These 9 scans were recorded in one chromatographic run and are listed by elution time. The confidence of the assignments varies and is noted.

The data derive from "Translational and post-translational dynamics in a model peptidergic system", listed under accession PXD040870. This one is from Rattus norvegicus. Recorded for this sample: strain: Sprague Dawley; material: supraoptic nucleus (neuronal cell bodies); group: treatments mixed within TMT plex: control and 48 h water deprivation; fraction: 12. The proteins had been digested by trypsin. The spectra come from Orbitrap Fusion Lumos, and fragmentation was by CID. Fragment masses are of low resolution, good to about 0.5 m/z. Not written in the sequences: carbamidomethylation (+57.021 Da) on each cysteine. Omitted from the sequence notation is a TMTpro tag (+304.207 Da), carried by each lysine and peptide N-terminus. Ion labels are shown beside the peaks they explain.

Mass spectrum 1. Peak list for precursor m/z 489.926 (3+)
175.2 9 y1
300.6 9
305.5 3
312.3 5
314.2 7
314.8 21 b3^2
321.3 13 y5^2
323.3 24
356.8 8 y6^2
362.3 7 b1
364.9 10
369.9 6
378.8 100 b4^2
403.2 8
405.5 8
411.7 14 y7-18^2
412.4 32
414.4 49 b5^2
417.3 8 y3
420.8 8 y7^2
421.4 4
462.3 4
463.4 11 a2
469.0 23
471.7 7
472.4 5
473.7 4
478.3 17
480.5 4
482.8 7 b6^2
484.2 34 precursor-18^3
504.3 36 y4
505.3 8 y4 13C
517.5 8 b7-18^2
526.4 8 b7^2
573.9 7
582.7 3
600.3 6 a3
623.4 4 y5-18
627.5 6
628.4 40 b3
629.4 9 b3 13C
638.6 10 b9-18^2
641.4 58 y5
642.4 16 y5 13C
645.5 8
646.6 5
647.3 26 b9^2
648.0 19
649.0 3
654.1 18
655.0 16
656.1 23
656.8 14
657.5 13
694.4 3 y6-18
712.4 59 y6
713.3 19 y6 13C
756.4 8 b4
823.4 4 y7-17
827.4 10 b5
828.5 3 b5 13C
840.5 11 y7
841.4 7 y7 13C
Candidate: GQ[Deamidated]HQAHSLER
Match confidence: 75%
Next best: GQHQ[Deamidated]AHSLER, 20%

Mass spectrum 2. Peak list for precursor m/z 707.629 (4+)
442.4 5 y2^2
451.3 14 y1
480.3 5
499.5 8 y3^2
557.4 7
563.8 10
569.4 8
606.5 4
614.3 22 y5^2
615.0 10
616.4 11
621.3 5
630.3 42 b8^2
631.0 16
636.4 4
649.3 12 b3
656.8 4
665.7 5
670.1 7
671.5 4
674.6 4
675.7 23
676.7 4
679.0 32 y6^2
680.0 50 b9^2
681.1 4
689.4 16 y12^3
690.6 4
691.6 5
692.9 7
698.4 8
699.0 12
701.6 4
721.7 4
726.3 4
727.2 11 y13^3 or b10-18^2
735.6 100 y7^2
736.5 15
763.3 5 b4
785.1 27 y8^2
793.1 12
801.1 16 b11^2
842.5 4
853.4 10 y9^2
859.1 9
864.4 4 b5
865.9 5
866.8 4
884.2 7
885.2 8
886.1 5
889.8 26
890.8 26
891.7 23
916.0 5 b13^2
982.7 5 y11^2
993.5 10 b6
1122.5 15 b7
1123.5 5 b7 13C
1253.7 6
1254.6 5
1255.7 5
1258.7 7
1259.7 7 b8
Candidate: N[Deamidated]NDNTEEHVLETENKK
Match confidence: 55%
Next best: NN[Deamidated]DNTEEHVLETENKK, 35%; NNDN[Deamidated]TEEHVLETENKK, 5%

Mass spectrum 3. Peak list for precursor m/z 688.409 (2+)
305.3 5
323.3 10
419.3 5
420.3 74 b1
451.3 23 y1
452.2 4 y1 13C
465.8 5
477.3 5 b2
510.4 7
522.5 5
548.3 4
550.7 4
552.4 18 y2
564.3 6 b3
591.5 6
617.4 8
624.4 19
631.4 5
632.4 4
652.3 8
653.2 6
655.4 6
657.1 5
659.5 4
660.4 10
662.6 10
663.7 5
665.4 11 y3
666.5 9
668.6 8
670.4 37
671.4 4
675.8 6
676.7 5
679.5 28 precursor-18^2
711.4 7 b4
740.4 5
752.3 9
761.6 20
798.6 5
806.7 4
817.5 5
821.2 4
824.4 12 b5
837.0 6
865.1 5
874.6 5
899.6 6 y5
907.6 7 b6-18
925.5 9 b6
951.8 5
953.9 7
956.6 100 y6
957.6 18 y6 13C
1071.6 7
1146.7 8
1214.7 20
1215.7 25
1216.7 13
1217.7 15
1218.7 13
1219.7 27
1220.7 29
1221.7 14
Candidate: N[Deamidated]GSFITK
Match confidence: 98%
Next best: none found
PTMs: deamidation on N1; Bond coverage: 6 of 6

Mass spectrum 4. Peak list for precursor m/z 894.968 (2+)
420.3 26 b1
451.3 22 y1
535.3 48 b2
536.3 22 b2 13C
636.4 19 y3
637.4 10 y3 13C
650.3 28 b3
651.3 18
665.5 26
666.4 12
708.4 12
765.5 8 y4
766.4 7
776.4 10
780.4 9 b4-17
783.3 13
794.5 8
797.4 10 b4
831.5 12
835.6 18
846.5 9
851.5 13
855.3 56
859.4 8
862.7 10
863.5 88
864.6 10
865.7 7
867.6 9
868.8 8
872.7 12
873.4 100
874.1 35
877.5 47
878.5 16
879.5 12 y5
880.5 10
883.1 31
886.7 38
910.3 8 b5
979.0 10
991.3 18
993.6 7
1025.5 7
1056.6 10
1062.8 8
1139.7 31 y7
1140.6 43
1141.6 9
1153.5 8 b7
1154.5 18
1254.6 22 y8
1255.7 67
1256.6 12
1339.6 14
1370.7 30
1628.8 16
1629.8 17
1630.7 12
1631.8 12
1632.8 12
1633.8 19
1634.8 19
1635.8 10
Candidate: DN[Deamidated]DFINEGQK
Match confidence: 50%
Next best: DN[Deamidated]DFLNEGQK, 50%

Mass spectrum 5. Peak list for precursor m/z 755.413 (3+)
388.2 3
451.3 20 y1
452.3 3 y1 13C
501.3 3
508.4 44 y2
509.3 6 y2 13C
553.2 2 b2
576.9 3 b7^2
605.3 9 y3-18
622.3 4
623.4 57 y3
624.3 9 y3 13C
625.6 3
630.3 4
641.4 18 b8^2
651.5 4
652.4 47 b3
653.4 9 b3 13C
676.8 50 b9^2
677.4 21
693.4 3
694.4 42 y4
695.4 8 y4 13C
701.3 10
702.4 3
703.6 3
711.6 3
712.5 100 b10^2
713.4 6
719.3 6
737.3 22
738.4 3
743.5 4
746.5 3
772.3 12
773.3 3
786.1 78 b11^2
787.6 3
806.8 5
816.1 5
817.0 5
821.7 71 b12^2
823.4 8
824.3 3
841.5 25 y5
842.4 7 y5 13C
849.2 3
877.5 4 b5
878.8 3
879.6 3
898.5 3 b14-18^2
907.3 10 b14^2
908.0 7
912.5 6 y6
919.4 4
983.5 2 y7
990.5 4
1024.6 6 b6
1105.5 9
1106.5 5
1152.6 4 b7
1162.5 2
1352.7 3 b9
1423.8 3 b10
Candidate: TFVPQFQEAAFAN[Deamidated]GK
Match confidence: 98%
Next best: none found
PTMs: deamidation on N13; Bond coverage: 12 of 14

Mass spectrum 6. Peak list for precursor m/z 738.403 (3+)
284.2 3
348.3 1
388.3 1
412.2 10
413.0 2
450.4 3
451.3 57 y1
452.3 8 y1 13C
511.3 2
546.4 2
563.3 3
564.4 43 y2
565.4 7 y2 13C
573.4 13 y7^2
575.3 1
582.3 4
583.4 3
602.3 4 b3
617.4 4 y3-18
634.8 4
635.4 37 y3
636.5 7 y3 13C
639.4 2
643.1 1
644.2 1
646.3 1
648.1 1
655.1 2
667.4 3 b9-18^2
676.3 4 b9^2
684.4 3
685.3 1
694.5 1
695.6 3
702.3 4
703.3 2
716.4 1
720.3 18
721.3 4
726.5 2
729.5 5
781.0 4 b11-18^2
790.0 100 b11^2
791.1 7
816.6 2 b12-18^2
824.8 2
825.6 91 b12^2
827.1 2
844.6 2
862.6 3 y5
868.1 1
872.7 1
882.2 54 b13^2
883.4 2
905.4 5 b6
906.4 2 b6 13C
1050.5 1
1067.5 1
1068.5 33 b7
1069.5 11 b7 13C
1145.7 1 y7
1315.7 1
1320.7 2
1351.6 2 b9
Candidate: PAEMGDYPWQVAIK
Match confidence: 99%
Next best: none found
PTMs: only the fixed ones; Bond coverage: 7 of 13

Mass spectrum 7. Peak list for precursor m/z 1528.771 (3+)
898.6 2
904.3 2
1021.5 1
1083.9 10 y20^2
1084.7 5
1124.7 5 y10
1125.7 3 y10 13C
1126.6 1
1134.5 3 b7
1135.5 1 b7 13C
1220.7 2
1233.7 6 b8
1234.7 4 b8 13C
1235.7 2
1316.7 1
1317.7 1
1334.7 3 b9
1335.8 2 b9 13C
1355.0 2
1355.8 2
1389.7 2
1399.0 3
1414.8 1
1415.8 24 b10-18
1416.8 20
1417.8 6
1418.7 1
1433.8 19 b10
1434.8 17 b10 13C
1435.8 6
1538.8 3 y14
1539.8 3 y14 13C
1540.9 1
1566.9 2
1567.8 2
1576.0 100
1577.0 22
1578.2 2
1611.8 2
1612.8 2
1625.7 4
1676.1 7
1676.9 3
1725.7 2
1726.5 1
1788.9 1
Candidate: SQQDEEIVTVPQESPTASSVPLQSSDPTSEPEPEAVLTLR at M+2
Match confidence: 75%
Next best: SQQDEEIVTVPQESPTASSVPLQ[Deamidated]SSDPTSEPEPEAVLTLR at M+1, 10%; something else, 15%

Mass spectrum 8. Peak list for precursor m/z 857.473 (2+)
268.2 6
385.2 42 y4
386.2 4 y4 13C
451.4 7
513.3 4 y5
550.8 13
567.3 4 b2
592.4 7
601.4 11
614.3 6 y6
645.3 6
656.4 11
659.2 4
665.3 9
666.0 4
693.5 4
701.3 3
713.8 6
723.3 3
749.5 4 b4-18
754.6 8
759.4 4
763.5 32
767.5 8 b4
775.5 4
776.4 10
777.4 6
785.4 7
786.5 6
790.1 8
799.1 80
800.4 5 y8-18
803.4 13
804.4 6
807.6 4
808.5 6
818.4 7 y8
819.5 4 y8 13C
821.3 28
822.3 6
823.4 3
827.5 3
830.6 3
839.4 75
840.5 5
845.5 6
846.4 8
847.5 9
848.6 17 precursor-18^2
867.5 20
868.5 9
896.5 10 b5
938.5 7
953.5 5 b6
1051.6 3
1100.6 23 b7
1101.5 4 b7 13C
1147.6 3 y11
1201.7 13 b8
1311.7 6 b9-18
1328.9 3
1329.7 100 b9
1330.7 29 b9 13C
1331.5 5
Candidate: YVSLEGFTQPVAV
Match confidence: 99%
Next best: none found
PTMs: only the fixed ones; Bond coverage: 7 of 12

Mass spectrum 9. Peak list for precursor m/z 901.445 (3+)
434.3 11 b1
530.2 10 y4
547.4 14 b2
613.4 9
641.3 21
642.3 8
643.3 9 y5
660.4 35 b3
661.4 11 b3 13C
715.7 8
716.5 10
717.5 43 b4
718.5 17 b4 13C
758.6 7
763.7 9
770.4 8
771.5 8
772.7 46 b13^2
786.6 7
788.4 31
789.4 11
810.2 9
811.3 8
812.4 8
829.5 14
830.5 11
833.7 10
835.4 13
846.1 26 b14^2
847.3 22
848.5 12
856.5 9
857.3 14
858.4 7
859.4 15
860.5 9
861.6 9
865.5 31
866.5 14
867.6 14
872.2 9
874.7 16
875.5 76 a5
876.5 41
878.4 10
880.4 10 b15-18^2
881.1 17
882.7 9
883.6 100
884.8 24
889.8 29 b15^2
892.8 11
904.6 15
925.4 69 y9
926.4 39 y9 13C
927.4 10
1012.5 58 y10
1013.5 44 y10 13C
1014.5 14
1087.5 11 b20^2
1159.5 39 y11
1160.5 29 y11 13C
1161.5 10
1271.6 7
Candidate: EIIGWPGGSGDGIFSPGGAISNM[Oxidation]Y
Match confidence: 75%
Next best: EIIGWPGGSGDGIFSP[Oxidation]GGAISNMY, 10%